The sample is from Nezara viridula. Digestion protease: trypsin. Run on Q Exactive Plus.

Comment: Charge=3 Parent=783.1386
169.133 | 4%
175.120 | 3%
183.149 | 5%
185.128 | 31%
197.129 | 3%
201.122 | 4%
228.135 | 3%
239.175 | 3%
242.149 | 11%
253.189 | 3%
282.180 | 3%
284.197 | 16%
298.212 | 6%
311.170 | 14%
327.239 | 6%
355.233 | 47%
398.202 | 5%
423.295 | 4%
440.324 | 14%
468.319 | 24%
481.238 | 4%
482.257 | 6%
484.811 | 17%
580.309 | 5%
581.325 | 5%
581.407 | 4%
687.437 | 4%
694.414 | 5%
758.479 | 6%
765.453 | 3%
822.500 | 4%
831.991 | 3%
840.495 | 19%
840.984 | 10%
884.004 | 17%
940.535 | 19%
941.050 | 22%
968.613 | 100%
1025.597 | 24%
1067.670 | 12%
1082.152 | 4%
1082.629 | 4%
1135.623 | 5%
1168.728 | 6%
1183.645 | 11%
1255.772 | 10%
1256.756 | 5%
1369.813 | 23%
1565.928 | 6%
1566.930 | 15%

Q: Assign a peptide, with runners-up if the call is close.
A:
1. ALIGIISNPVNSTVPIAAEVLKK 99%

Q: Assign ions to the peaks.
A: 169.133 [internal PV-CO], 185.128 [b2], 197.129 [internal PV], 201.122 [internal IS], 282.180 [internal PIA], 284.197 [internal LIG], 298.212 [b3], 311.170 [internal NPV], 327.239 [a4], 355.233 [b4], 398.202 [internal SNPV], 440.324 [a5], 468.319 [b5], 482.257 [internal PIAAE], 484.811 [y9++], 581.407 [b6], 687.437 [y6], 758.479 [y7], 765.453 [b8-NH3], 840.495 [y16++], 884.004 [y17++], 940.535 [y18++], 968.613 [y9], 1025.597 [y20++], 1067.670 [y10], 1082.152 [y21++], 1168.728 [y11], 1255.772 [y12], 1369.813 [y13], 1565.928 [y15]

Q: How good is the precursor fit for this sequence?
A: The calculated value is m/z 783.1368, and the resulting error is +2.3 ppm.

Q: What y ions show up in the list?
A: y6, y7, y9, y10, y11, y12, y13, y15, y16, y17, y18, y20 and y21.

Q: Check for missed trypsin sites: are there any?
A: The peptide has 1, after K22.

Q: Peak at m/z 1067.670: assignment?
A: Identity of m/z 1067.670: y10 - the last 10 residues (VPIAAEVLKK), charge 1+.